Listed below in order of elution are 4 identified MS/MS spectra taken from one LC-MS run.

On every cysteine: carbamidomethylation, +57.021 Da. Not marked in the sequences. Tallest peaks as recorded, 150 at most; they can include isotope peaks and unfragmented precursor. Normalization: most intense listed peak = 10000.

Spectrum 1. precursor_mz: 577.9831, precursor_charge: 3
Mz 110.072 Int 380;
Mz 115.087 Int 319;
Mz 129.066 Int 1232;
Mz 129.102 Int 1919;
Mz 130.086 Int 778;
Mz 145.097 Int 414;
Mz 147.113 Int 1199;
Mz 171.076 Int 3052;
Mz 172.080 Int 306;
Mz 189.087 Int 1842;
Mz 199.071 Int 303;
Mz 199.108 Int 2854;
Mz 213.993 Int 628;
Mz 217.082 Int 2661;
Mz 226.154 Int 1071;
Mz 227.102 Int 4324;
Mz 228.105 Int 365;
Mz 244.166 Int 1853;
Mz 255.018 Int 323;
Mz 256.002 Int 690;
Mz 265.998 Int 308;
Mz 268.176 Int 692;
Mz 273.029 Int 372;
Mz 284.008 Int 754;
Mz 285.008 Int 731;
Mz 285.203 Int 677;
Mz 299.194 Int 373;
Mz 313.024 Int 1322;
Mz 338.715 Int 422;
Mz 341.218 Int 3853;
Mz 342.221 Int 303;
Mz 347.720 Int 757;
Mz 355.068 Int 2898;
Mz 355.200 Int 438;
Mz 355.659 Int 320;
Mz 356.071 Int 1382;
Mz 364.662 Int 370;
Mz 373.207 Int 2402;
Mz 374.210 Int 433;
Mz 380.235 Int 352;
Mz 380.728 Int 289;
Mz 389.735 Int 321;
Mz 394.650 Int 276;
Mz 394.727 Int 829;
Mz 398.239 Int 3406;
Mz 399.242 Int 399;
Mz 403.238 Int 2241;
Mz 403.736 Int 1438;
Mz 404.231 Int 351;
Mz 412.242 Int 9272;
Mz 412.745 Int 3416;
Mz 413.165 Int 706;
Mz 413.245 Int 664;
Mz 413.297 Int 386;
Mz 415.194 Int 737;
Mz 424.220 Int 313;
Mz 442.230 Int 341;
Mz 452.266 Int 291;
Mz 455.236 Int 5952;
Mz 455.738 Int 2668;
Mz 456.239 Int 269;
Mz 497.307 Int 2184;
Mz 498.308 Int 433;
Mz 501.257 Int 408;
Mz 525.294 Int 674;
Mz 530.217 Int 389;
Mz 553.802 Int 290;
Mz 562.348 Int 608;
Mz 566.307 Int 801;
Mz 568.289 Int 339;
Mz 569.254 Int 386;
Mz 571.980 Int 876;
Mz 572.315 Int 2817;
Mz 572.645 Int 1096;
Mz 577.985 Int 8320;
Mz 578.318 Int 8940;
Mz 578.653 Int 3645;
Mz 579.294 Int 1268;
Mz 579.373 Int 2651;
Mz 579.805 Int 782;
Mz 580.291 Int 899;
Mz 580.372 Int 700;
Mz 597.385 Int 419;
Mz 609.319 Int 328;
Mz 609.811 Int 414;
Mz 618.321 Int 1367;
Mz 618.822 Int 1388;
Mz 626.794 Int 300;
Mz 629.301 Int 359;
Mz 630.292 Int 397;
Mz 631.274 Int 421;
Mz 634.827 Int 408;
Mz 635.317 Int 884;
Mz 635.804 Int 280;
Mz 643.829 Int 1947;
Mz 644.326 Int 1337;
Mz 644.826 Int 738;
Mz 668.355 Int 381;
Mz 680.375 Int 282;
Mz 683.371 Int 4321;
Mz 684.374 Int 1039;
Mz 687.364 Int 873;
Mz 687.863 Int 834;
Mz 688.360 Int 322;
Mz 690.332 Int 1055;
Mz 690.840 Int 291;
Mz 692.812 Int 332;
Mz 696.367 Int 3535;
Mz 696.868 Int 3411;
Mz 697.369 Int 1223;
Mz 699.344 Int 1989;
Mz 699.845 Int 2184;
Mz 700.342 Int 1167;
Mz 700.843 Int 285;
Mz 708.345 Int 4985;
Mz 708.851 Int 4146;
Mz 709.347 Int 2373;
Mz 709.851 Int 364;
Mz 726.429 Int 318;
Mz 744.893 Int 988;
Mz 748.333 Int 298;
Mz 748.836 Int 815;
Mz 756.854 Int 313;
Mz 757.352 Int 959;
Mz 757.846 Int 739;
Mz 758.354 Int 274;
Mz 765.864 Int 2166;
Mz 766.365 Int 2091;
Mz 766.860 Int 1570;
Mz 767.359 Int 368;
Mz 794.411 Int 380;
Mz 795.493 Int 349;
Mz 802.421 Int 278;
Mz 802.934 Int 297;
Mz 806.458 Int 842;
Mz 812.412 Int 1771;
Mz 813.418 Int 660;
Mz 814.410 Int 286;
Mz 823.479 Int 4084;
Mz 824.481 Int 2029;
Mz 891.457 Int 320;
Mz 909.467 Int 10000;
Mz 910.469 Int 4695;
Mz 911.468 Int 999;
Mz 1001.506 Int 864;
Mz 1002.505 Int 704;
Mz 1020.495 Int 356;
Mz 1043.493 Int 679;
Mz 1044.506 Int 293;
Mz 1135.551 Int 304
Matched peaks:
y(1) 147.11
y(2) 244.17
y(3) 341.22
y(4) 398.24
y(5) 497.31
y(7) 683.37
y(8) 812.41
y(9) 909.47
y(9)²⁺ 455.24
y(11) 1135.55
y(11)²⁺ 568.29
y(15)²⁺ 802.42
b(2) 285.20
b(3) 413.30
b(5) 597.39
b(5)²⁺ 299.19
b(6)²⁺ 347.72
b(7) 823.48
b(7)²⁺ 412.24
b(9)²⁺ 525.29
b(10)²⁺ 553.80
b(11)²⁺ 618.32
b(13)²⁺ 696.37
b(14)²⁺ 744.89
y(1)-H2O 129.10
y(1)-NH3 130.09
y(2)-H2O 226.15
y(6)-NH3 609.32
y(8)-H2O 794.41
y(9)-H2O 891.46
y(10)-H2O 1020.50
b(2)-NH3 268.18
b(6)-H2O²⁺ 338.72
b(7)-NH3 806.46
b(7)-H2O²⁺ 403.24
b(11)-NH3²⁺ 609.81
b(13)-H2O²⁺ 687.36
precursor-H2O³⁺ 571.98
precursor³⁺ 577.99
int(PE-CO) 199.11
int(PE) 227.10
int(EPEG) 413.17
int(PEGEVG) 569.25
int(PE) 13C 228.11
y(3) 13C 342.22
y(4) 13C 399.24
b(7)-H2O²⁺ 13C 403.74
b(7)²⁺ 13C 412.75
b(7)²⁺ 13C2 413.25
y(9)²⁺ 13C 455.74
y(9)²⁺ 13C2 456.24
y(5) 13C 498.31
precursor³⁺ 13C 578.32
precursor³⁺ 13C2 578.65
b(11)²⁺ 13C 618.82
y(7) 13C 684.37
b(13)-H2O²⁺ 13C 687.86
b(13)-H2O²⁺ 13C2 688.36
b(13)²⁺ 13C 696.87
b(13)²⁺ 13C2 697.37
y(8) 13C 813.42
b(7) 13C 824.48
y(9) 13C 910.47
y(9) 13C2 911.47
Best match: KRKPSPEPEGEVGPPK, confident, 99%
Mods: none | Cleavages seen: 14 of 15 | Organism: Homo sapiens | Stretches of unproven order: P4-S5

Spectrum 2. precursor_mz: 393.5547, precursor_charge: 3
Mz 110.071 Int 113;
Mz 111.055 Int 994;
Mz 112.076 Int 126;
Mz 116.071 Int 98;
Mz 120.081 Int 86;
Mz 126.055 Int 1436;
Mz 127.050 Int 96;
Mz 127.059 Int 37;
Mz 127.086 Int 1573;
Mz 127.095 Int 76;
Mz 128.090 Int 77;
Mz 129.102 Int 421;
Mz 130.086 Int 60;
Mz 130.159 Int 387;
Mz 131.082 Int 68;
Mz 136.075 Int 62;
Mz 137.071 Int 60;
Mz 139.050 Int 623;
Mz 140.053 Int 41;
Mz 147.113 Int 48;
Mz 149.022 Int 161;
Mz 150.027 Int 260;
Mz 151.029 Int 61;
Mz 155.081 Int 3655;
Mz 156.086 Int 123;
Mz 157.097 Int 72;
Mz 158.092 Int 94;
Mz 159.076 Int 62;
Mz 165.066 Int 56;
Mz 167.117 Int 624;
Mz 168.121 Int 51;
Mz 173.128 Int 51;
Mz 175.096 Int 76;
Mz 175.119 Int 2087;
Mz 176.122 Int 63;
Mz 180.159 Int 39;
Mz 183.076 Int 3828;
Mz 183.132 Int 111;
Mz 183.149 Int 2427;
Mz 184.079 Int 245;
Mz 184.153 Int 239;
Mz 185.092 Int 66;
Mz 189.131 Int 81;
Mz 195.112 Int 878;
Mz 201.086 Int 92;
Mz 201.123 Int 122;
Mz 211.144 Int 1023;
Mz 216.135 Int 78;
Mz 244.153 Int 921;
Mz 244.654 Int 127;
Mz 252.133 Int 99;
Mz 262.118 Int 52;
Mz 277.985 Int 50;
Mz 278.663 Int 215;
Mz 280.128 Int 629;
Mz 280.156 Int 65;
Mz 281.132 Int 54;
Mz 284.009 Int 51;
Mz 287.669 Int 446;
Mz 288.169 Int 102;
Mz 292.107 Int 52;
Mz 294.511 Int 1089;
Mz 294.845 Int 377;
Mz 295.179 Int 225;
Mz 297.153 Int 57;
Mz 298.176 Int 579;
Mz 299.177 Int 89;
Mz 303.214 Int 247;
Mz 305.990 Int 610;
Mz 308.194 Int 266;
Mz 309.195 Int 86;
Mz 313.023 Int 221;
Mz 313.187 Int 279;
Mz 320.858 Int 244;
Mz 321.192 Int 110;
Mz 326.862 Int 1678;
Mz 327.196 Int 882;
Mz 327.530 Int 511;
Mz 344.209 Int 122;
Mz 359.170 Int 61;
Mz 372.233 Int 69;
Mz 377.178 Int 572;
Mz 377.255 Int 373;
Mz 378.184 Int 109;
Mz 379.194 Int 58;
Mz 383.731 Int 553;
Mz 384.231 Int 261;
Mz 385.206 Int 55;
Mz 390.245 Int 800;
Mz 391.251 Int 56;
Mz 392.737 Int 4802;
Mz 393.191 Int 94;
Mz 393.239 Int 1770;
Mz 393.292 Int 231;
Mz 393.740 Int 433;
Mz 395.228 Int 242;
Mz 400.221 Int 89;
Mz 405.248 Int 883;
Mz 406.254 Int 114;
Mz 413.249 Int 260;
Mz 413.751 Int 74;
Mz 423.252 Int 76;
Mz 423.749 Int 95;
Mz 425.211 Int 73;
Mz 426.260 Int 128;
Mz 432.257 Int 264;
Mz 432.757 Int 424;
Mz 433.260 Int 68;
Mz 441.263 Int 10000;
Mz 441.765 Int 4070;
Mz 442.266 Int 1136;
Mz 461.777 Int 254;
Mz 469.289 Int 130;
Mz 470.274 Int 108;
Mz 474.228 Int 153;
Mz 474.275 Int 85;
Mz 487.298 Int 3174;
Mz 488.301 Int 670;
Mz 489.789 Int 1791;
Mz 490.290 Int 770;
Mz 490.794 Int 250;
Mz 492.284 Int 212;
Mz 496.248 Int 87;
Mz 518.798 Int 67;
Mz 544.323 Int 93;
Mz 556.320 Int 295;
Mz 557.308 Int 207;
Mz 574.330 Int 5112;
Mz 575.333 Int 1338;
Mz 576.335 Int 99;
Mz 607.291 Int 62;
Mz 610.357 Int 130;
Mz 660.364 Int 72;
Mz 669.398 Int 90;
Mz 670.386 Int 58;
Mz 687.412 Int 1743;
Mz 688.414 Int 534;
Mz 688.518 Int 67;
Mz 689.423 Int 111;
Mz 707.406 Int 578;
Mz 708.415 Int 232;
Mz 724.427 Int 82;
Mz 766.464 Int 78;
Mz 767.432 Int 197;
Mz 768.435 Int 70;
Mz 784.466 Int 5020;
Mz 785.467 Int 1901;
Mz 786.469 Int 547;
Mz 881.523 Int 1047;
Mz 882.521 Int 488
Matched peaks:
y(1) 175.12
y(2) 303.21
y(3) 390.25
y(4) 487.30
y(4)²⁺ 244.15
y(5) 574.33
y(5)²⁺ 287.67
y(6) 687.41
y(6)²⁺ 344.21
y(7) 784.47
y(8) 881.52
y(8)²⁺ 441.26
y(8)³⁺ 294.51
y(9)²⁺ 489.79
y(9)³⁺ 326.86
b(2) 201.09
y(1)-NH3 158.09
y(3)-H2O 372.23
y(4)-H2O 469.29
y(4)-NH3 470.27
y(5)-H2O 556.32
y(5)-NH3 557.31
y(5)-H2O²⁺ 278.66
y(6)-H2O 669.40
y(6)-NH3 670.39
y(7)-NH3 767.43
y(7)-H2O²⁺ 383.73
y(8)-H2O²⁺ 432.26
b(2)-H2O 183.08
b(3)-H2O 280.13
b(4)-H2O 377.18
a(1) 116.07
int(GP-CO) 127.09
int(GP) 155.08
int(SP-CO) 157.10
int(PP-CO) 167.12
int(IS-CO) 173.13
int(PI-CO) 183.15
int(SP) 185.09
int(PP) 195.11
int(IS) 201.12
int(PI) 211.14
int(SK) 216.14
int(GPP) 252.13
int(PIS) 298.18
int(PPI) 308.19
int(PSK) 313.19
int(ISPS) 385.21
int(PPIS) 395.23
int(SPSK) 400.22
int(PPPI) 405.25
int(PPPIS) 492.28
int(PISPSK) 610.36
int(GP-CO) 13C 128.09
int(GP) 13C 156.09
int(PP-CO) 13C 168.12
y(1) 13C 176.12
b(2)-H2O 13C 184.08
int(PI-CO) 13C 184.15
y(4)²⁺ 13C 244.65
b(3)-H2O 13C 281.13
y(5)²⁺ 13C 288.17
y(8)³⁺ 13C 294.85
y(8)³⁺ 13C2 295.18
int(PIS) 13C 299.18
int(PPI) 13C 309.20
y(9)³⁺ 13C 327.20
y(9)³⁺ 13C2 327.53
b(4)-H2O 13C 378.18
y(7)-H2O²⁺ 13C 384.23
y(3) 13C 391.25
int(PPPI) 13C 406.25
y(8)²⁺ 13C 441.77
y(8)²⁺ 13C2 442.27
y(4) 13C 488.30
y(9)²⁺ 13C 490.29
y(9)²⁺ 13C2 490.79
y(5) 13C 575.33
y(5) 13C2 576.34
y(6) 13C 688.41
y(6) 13C2 689.42
y(7)-NH3 13C 768.44
y(7) 13C 785.47
y(7) 13C2 786.47
y(8) 13C 882.52
Best match: (ac)-TGPPPISPSKR, confident, 99%
Mods: acetylation on the N-terminus | Cleavages seen: 9 of 10 | Organism: Homo sapiens | Stretches of unproven order: T1-G2

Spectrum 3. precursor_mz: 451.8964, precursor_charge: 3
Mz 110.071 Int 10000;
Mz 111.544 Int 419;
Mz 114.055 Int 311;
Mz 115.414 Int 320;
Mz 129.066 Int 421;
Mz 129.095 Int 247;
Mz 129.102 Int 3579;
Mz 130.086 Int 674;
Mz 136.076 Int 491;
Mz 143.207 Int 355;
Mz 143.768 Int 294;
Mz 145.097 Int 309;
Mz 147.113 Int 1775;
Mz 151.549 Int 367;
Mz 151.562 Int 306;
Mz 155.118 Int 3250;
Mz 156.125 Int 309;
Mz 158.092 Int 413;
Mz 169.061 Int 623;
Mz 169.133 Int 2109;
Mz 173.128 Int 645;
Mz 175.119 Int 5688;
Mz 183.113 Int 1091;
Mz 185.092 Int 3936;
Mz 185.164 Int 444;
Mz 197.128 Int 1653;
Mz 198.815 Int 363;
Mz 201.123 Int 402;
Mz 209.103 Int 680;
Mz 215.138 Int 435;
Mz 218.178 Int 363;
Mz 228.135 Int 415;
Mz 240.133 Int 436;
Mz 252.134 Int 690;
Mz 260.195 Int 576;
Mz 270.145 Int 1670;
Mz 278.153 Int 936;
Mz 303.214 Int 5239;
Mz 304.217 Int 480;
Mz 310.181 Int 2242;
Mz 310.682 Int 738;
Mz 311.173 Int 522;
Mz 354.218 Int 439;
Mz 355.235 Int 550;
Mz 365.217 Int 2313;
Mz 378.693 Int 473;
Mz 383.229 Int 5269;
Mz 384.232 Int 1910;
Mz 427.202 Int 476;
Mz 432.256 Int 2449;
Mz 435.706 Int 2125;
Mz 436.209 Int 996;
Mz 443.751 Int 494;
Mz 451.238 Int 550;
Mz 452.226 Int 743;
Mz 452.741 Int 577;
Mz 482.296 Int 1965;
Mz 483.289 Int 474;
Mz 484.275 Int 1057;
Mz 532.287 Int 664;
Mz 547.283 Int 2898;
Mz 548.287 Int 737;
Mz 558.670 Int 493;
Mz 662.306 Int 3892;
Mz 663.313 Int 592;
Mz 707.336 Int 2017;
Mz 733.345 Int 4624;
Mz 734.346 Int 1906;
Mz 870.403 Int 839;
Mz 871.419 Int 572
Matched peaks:
y(1) 175.12
y(2) 303.21
y(3) 432.26
y(4) 547.28
y(5) 662.31
y(6) 733.35
y(7) 870.40
y(7)²⁺ 435.71
b(1) 114.06
b(2) 185.09
b(5) 484.28
b(6)²⁺ 311.17
y(1)-NH3 158.09
int(SL-CO) 173.13
int(SL-H2O) 183.11
int(SL) 201.12
int(HA) 209.10
immonium H 110.07
y(2) 13C 304.22
y(7)²⁺ 13C 436.21
y(4) 13C 548.29
y(5) 13C 663.31
y(6) 13C 734.35
Best match: (ac)-AASLVHADDEKR, confident, 99%
Mods: acetylation on the N-terminus | Cleavages seen: 9 of 11 | Organism: Homo sapiens | Stretches of unproven order: S3-V5

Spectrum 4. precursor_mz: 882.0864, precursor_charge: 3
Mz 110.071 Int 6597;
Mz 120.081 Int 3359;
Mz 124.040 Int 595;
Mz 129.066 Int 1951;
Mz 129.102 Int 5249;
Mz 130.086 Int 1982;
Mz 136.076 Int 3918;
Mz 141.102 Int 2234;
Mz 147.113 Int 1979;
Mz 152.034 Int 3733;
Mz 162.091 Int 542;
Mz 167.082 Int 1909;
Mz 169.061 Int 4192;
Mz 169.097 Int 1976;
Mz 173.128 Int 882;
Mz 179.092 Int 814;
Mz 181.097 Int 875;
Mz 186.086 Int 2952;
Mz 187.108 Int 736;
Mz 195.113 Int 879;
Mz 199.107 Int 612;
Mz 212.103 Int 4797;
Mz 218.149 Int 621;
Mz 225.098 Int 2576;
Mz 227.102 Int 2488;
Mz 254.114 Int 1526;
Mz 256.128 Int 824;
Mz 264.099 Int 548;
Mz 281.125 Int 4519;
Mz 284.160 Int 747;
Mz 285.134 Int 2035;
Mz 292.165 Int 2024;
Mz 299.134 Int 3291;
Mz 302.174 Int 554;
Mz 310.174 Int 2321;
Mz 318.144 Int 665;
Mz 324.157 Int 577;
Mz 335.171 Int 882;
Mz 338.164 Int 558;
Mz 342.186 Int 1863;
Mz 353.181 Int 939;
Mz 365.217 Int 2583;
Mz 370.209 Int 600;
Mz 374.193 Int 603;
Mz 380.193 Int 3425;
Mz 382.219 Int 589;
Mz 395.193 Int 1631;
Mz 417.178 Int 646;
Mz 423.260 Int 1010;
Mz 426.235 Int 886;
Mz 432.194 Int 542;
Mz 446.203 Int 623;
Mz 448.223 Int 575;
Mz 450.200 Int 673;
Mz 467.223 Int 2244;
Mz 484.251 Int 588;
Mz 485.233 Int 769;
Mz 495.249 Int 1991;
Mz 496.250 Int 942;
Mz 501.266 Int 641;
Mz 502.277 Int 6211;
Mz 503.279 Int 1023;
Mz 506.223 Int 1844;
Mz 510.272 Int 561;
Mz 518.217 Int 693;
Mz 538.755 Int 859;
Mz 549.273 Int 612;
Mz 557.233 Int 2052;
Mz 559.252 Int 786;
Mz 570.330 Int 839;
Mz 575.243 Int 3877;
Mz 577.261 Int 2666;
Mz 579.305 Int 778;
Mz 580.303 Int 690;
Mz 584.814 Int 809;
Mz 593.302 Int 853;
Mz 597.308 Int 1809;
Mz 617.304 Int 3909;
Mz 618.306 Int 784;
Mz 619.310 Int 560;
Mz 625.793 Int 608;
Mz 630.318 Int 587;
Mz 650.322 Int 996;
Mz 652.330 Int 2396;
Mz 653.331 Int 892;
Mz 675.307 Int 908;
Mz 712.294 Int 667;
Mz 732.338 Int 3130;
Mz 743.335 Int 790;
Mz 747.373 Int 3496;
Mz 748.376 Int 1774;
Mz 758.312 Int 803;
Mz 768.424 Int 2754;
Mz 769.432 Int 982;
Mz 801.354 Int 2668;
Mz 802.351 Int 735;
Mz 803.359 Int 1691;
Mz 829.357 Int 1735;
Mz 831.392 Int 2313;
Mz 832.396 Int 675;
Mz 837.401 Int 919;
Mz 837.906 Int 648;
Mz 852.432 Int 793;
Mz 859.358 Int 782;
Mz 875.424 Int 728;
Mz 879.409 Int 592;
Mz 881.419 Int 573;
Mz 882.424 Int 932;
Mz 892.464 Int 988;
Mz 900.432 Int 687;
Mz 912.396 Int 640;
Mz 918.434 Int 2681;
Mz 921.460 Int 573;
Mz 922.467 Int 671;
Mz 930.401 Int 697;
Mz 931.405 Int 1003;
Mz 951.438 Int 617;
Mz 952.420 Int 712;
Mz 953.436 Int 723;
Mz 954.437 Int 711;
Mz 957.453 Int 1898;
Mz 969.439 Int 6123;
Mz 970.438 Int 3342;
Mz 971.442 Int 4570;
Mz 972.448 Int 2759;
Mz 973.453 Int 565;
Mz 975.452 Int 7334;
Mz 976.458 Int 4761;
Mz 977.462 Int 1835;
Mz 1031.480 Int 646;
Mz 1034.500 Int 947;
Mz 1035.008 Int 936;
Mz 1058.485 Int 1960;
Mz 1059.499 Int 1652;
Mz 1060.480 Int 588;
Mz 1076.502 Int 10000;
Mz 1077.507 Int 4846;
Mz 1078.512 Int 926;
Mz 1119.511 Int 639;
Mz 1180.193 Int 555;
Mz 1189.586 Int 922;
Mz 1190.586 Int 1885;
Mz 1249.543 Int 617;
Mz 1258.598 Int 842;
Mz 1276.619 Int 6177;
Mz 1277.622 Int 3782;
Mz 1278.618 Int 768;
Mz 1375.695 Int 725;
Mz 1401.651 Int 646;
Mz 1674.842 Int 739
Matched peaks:
y(1) 147.11
y(2) 218.15
y(3) 365.22
y(4) 502.28
y(5) 617.30
y(6) 732.34
y(7) 831.39
y(8) 918.43
y(9) 975.45
y(10) 1076.50
y(10)²⁺ 538.76
y(11) 1189.59
y(12) 1276.62
y(13) 1375.70
y(16)²⁺ 837.40
y(18)²⁺ 921.46
y(20)²⁺ 1034.50
b(3) 448.22
b(4) 577.26
b(6) 803.36
b(8) 971.44
y(1)-H2O 129.10
y(1)-NH3 130.09
y(8)-H2O 900.43
y(9)-H2O 957.45
y(10)-H2O 1058.49
y(12)-H2O 1258.60
b(4)-H2O 559.25
b(8)-H2O 953.44
a(1) 129.07
int(PA-CO) 141.10
int(PA) 169.10
int(SV) 187.11
int(EP-CO) 199.11
int(PN) 212.10
int(EP) 227.10
int(PNS-H2O) 281.13
int(HF) 285.13
int(YK) 292.17
int(PNS) 299.13
int(PEP) 324.16
int(PAPN) 380.19
int(PEPA) 395.19
int(PAPNS) 467.22
int(PNSVS) 485.23
immonium H 110.07
immonium F 120.08
immonium Y 136.08
y(4) 13C 503.28
y(5) 13C 618.31
y(5) 13C2 619.31
y(7) 13C 832.40
y(16)²⁺ 13C 837.91
b(8)-H2O 13C 954.44
b(8) 13C 972.45
b(8) 13C2 973.45
y(9) 13C 976.46
y(9) 13C2 977.46
y(20)²⁺ 13C 1035.01
y(10) 13C 1077.51
y(10) 13C2 1078.51
y(12) 13C 1277.62
y(12) 13C2 1278.62
Best match: (ac)-NYKEPEPAPNSVSITGSVDDHFAK, confident, 99%
Mods: acetylation on the N-terminus | Cleavages seen: 17 of 23 | Organism: Homo sapiens | Stretches of unproven order: N1-K3, P5-E6, P7-A8, P9-S11

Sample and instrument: organism=Homo sapiens. The enzyme used for digestion was trypsin. Fragmentation = HCD.